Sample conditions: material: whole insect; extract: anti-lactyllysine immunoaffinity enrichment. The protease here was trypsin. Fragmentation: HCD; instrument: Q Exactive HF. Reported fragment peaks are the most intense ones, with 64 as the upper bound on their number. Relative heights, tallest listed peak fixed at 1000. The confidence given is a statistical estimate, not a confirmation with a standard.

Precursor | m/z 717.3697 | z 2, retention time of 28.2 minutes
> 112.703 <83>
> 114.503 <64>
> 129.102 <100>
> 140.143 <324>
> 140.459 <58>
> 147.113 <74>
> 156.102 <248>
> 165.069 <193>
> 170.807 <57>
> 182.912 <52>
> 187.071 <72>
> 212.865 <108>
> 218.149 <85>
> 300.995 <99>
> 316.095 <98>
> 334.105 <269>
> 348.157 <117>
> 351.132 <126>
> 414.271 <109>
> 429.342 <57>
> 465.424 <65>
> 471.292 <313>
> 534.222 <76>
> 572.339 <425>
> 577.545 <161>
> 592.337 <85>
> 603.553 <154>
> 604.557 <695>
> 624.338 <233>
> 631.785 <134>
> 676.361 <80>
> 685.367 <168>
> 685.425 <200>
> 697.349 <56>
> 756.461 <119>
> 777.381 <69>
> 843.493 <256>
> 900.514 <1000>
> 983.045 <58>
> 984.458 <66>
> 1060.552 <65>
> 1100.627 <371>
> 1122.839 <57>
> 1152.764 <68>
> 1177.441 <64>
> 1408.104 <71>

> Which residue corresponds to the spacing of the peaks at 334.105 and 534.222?
The difference is 200.117, which corresponds to lysine (K) with lactylation, residue mass 200.116.

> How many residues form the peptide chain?
The peptide is 14 residues long.

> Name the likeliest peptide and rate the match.
GEM[+15.9949]K[+72.0211]GSAITGPVAK [90%]

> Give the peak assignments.
147.11: y1+ | 218.15: y2+ | 414.27: y4+ | 471.29: y5+ | 572.34: y6+ | 685.43: y7+ | 756.46: y8+ | 843.49: y9+ | 900.51: y10+ | 1100.63: y11+ | 624.34: y12++ | 187.07: b2+ | 334.11: b3+ | 534.22: b4+ | 129.10: y1-H2O+ | 592.34: y12-CH4SO++ | 316.10: b3-H2O+ | 685.37: precursor-CH4SO++ | 348.16: int(M[+15.9949]K[+72.0211])